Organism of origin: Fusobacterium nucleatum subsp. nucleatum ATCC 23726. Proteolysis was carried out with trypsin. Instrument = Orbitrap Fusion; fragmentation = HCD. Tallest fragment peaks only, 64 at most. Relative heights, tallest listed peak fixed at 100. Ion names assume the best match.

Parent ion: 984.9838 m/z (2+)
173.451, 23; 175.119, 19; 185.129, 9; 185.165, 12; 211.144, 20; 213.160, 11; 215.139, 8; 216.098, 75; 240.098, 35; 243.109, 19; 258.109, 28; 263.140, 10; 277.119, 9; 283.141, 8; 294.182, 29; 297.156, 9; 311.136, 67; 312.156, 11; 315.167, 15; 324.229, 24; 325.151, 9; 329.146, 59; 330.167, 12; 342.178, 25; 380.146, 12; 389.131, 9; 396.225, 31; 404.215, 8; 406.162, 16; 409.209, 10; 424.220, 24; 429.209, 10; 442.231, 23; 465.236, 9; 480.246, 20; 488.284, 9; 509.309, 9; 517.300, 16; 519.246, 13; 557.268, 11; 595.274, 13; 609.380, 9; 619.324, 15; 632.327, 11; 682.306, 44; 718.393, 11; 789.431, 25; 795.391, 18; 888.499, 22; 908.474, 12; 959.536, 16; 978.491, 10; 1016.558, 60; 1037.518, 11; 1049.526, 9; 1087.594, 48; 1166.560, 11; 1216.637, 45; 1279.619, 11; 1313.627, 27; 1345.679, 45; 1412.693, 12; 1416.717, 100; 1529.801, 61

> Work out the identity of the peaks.
- b2, 216.098
- y6, 682.306
- y2, 294.182
- y11, 1313.627
- internal-QVN, 342.178
- y4, 480.246
- y7, 795.391
- internal-FEE, 406.162
- b3, 315.167
- y5, 595.274
- internal-FEEL, 519.246
- y12, 1412.693
- y8, 908.474
- y9, 1037.518
- b5, 557.268
- y10, 1166.560
- b4, 429.209
- y3, 409.209
- internal-SDAD, 389.131
- b3-H2O, 297.156

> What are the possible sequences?
SQVNQVFEELISDADFK
Conf.: 99%

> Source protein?
site-specific DNA-methyltransferase (adenine-specific) (HMPREF0397_1795, D5RF10), residues 255 to 271.